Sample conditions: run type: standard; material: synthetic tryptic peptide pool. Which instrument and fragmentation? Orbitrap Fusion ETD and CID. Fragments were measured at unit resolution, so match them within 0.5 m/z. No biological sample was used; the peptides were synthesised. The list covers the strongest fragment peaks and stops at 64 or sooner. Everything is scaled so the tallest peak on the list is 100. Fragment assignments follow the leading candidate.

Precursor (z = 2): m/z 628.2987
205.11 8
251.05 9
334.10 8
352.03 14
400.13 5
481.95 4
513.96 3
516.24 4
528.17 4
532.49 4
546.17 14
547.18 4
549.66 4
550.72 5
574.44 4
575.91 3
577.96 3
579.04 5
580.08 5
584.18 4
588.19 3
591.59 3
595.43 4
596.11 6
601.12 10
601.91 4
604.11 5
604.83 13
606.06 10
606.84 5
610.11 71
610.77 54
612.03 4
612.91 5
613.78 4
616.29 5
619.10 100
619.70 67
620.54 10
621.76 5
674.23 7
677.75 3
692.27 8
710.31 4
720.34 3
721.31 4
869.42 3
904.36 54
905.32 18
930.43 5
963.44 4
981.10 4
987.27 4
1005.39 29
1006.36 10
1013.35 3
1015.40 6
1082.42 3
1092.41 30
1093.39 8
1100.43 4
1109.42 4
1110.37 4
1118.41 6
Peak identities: 546.17 [y(5)], 720.34 [y(7) +SS], 904.36 [y(9) +PS], 1005.39 [y(10) +T], 1092.41 [y(11) +S], 251.05 [b(2) +(+26.02)-HS], 352.03 [b(3) +T], 710.31 [b(7)], 1109.42 [b(11)], 528.17 [y(5)-H2O], 616.29 [y(6)-NH3], 334.10 [b(3)-H2O], 692.27 [b(7)-H2O], 619.10 [parent-H2O++], 547.18 [y(5) M+1], 905.32 [y(9) M+1], 1006.36 [y(10) M+1], 1093.39 [y(11) M+1]
Proposed sequence: (+26.02)-HSTPSSSPSSQK
Estimated probability: 0.80
Measured neutral mass: 1254.583 Da